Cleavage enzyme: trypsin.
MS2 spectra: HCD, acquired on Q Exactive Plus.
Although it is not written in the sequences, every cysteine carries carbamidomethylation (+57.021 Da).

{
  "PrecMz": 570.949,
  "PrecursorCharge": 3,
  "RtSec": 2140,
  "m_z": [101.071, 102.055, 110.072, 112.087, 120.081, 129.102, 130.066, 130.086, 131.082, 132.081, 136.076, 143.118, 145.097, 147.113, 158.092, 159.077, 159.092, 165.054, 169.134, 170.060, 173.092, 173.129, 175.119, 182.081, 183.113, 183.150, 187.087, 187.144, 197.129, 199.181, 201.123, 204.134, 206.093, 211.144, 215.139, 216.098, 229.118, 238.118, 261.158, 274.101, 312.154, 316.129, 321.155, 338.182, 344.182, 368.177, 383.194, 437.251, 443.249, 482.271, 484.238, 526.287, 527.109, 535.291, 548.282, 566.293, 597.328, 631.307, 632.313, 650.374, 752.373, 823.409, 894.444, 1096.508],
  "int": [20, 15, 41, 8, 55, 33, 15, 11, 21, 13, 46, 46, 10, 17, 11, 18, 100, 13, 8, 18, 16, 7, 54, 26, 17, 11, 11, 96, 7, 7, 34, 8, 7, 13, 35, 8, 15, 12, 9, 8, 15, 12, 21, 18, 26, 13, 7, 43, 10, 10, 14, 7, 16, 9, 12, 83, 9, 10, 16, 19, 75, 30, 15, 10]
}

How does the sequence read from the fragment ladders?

With m/z 570.949 and charge 3+, the precursor has a neutral mass of 1709.825 Da.

From the C-terminus, the y series, with water plus one proton (19.018) as its origin:
y1 175.119: +156.101 = R
y2 338.182: +163.063 = Y
y3 437.251: +99.069 = V
y4 566.293: +129.042 = E
y5 752.373: +186.080 = W
y6 823.409: +71.036 = A
y7 894.444: +71.035 = A
y9 1096.508: +202.064 = a mass that would fit A + M, or D + S
Difference between MH+ and the last y ion: 614.32 = an unread stretch

b-ion ladder, read starting at the N-terminus, from a single proton (1.007):
b2 215.139: +214.132 = a mass that would fit L/I + T
b3 344.182: +129.043 = E
b4 443.249: +99.067 = V

Given the precursor mass, the b ion at 443.249 and the y ion at 1096.508 break bonds that are 172.08 apart: a mass that would fit A + T

Partial sequence: [214.132]EV[172.08][202.064]AAWEVYR.

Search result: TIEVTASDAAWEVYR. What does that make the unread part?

214.132: TI, 214.132 by calculation
172.08: TA, 172.085 by calculation
202.064: SD, 202.059 by calculation
Whole peptide: calculated 1709.826 Da, measured 1709.825.

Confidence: 0.99
Peak assignments:
175.119	y1
338.182	y2
437.251	y3
566.293	y4
752.373	y5
823.409	y6
894.444	y7
1096.508	y9
215.139	b2
344.182	b3
443.249	b4
158.092	y1-NH3
321.155	y2-NH3
548.282	y4-H2O
368.177	y5-NH3^2
197.129	b2-H2O
526.287	b5-H2O
597.328	b6-H2O
187.144	a2
131.082	internal AS-CO
145.097	internal TA-CO
159.077	internal AS
173.092	internal TA
173.129	internal VT-CO
183.113	internal VT-H2O
201.123	internal VT
229.118	internal EV
274.101	internal ASD
316.129	internal WE
102.055	immonium E
112.087	immonium R-NH3
136.076	immonium Y
159.092	immonium W